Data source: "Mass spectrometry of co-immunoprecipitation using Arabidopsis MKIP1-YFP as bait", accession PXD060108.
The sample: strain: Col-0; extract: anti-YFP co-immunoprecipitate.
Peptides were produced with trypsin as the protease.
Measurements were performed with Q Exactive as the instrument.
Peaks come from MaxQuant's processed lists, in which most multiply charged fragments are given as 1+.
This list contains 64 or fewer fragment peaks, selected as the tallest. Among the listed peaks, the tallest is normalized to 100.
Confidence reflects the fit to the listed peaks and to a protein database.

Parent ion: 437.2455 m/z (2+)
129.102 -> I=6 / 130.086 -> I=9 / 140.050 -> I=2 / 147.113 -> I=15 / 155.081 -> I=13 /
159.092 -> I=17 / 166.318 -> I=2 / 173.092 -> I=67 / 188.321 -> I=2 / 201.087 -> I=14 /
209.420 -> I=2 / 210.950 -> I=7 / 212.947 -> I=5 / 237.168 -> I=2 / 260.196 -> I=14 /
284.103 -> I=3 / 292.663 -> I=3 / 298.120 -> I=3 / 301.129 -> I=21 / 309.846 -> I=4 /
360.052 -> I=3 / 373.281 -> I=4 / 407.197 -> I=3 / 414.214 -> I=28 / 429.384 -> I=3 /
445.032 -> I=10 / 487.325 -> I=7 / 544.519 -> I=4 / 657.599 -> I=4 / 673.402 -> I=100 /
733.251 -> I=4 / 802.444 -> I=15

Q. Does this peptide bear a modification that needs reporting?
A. No.

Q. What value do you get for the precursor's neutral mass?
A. From (m/z − 1.00728) × 2 we get 872.476 Da.

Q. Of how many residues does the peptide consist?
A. Residues: 7.

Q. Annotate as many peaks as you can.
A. 673.40: y5, 173.09: a2, 414.21: internal WNL, 301.13: internal WN, 159.09: immonium W, 802.44: y6, 147.11: y1, 260.20: y2, 201.09: b2, 130.09: y1-NH3, 487.33: y4, 129.10: y1-H2O, 373.28: y3

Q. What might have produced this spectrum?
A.
- AEWNLIK (confident)

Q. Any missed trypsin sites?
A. Missed cleavages: none.